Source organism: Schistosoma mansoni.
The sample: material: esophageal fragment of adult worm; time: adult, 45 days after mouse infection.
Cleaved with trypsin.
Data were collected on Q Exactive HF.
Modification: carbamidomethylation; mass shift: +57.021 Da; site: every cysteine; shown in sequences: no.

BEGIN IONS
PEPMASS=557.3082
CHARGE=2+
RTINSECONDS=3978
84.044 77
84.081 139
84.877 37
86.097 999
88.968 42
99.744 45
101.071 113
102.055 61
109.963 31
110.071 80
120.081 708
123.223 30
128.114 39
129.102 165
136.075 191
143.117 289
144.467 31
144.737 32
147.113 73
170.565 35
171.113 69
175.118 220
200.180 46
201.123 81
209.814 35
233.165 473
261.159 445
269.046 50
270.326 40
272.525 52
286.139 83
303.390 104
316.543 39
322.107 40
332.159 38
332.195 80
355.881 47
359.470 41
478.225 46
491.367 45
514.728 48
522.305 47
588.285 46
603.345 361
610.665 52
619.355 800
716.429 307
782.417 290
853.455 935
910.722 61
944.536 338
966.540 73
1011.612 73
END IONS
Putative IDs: {"FLAYPFSLR": "99%"}
PTMs: none; Error: -0.0 ppm; Backbone bonds with an ion: 6 of 8; Protein: Proliferation-associated protein 2G4, 38kDa (M24 family) (A0A3Q0KPU0); Protein positions: 274-282; Species: Schistosoma mansoni; Measured neutral mass: 1112.602 Da; Order not shown by the fragments: F6-L8
Fragment annotation: 175.118 y1 +R; 522.305 y4 +FSL; 619.355 y5 +P; 782.417 y6 +Y; 853.455 y7 +A; 966.540 y8 +L; 261.159 b2 +FL; 332.195 b3 +A; 233.165 a2; 201.123 internal-SL; 332.159 internal-AYP; 86.097 imm L/I; 120.081 imm F; 136.075 imm Y
Probable co-eluting peptide: VADLISELVR (2+), giving 171.113 b2; 286.139 b3; 603.345 y5; 716.429 y6; 944.536 y8